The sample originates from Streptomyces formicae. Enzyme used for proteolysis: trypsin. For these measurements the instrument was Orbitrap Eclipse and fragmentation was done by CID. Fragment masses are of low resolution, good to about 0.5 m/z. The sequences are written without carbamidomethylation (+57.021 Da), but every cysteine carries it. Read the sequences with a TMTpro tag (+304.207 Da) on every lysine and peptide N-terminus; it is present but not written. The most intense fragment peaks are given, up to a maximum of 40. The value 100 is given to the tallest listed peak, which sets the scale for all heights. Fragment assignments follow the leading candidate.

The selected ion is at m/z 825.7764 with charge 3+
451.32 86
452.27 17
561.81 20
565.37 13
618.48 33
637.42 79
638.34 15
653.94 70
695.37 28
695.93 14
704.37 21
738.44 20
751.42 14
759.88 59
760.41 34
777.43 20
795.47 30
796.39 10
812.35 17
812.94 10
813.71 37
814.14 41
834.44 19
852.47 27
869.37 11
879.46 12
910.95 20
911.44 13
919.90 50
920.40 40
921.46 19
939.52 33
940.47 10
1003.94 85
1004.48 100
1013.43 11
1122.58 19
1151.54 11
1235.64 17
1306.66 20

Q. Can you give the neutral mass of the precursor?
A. The expression (m/z − 1.00728) × 3 evaluates to 2474.307 Da.

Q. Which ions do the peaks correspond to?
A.
m/z 451.32: y1 +K
m/z 637.42: y2 +W
m/z 738.44: y3 +T
m/z 795.47: y4 +G
m/z 852.47: y5 +G
m/z 939.52: y6 +S
m/z 565.37: b2 +FI
m/z 751.42: b3 +W
m/z 879.46: b5 +GA
m/z 1122.58: b8 +GGE
m/z 561.81: b8(2+)
m/z 1235.64: b9 +L
m/z 618.48: b9(2+)
m/z 1306.66: b10 +A
m/z 653.94: b10(2+)
m/z 704.37: b11(2+) +T
m/z 812.35: b13(2+) +ES
m/z 869.37: b15(2+) +GG
m/z 919.90: b16(2+) +T
m/z 1013.43: b17(2+) +W
m/z 777.43: y4-H2O
m/z 1151.54: y8-H2O
m/z 695.37: b11-H2O(2+)
m/z 759.88: b12-H2O(2+)
m/z 910.95: b16-H2O(2+)
m/z 834.44: y14(2+) or y5-H2O
m/z 638.34: y2 iso1
m/z 796.39: y4 iso1
m/z 940.47: y6 iso1

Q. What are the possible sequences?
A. FIWGAGGELATESGGTWK
ID confidence: 0.99

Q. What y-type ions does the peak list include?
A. y1, y2, y3, y4, y5 and y6.